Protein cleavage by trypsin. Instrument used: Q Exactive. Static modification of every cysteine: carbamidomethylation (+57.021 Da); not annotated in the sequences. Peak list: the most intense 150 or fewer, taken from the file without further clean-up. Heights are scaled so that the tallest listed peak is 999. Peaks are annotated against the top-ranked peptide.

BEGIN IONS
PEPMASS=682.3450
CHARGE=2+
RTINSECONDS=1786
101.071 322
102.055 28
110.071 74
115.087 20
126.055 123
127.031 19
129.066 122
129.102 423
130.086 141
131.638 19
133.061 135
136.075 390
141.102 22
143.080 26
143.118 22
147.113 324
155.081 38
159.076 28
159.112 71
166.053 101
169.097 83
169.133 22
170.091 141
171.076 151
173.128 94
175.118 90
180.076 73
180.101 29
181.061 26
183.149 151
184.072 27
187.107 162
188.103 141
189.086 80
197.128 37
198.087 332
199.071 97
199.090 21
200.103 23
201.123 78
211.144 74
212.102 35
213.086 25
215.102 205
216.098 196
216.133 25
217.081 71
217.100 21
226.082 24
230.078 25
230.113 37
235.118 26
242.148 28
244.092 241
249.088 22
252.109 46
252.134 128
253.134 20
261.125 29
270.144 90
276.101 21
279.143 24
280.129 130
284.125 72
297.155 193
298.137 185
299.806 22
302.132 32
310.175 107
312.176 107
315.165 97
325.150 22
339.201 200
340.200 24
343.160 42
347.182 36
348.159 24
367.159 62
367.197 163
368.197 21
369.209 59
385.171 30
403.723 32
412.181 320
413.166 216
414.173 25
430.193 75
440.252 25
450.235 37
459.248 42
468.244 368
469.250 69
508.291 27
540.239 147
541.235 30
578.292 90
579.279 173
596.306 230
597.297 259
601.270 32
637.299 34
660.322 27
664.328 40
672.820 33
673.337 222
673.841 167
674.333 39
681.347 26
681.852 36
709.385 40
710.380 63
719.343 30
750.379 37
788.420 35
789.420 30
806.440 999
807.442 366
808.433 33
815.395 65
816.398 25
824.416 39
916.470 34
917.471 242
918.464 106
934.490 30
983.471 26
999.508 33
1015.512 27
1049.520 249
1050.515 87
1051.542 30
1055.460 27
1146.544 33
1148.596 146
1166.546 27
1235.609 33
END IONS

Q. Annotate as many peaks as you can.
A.
* 147.113 = y(1) +K
* 310.175 = y(2) +Y
* 367.197 = y(3) +G
* 468.244 = y(4) +T
* 596.306 = y(5) +Q
* 709.385 = y(6) +I
* 806.440 = y(7) +P
* 403.723 = y(7)(2+)
* 934.490 = y(8) +Q
* 1049.520 = y(9) +D
* 1148.596 = y(10) +V
* 1235.609 = y(11) +S
* 216.098 = b(2) +QS
* 315.165 = b(3) +V
* 430.193 = b(4) +D
* 129.102 = y(1)-H2O
* 130.086 = y(1)-NH3
* 450.235 = y(4)-H2O
* 578.292 = y(5)-H2O
* 579.279 = y(5)-NH3
* 788.420 = y(7)-H2O
* 917.471 = y(8)-NH3
* 198.087 = b(2)-H2O
* 199.071 = b(2)-NH3
* 297.155 = b(3)-H2O
* 298.137 = b(3)-NH3
* 412.181 = b(4)-H2O
* 413.166 = b(4)-NH3
* 540.239 = b(5)-H2O
* 637.299 = b(6)-H2O
* 750.379 = b(7)-H2O
* 101.071 = a(1)
* 188.103 = a(2)
* 673.337 = prec-H2O(2+)
* 159.076 = TG internal
* 159.112 = SV-CO internal
* 169.097 = SV-H2O internal
* 183.149 = PI-CO internal
* 187.107 = SV internal
* 211.144 = PI internal
* 212.102 = QT-H2O internal
* 215.102 = VD internal
* 230.113 = QT internal
* 242.148 = IQ internal
* 244.092 = DQ internal
* 284.125 = SVD-H2O internal
* 302.132 = SVD internal
* 339.201 = QPI internal
* 343.160 = VDQ internal
* 440.252 = PIQT internal
* 136.075 = imm(Y)
* 199.090 = b(2)-H2O isotope
* 217.100 = b(2) isotope
* 368.197 = y(3) isotope
* 414.173 = b(4)-NH3 isotope
* 469.250 = y(4) isotope
* 673.841 = prec-H2O(2+) isotope
* 789.420 = y(7)-H2O isotope
* 807.442 = y(7) isotope
* 1050.515 = y(9) isotope

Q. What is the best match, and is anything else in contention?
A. QSVDQPIQTGYK
Confidence: very strong, 99%

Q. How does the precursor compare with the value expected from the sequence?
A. The error is -1.8 ppm relative to the theoretical m/z of 682.3462.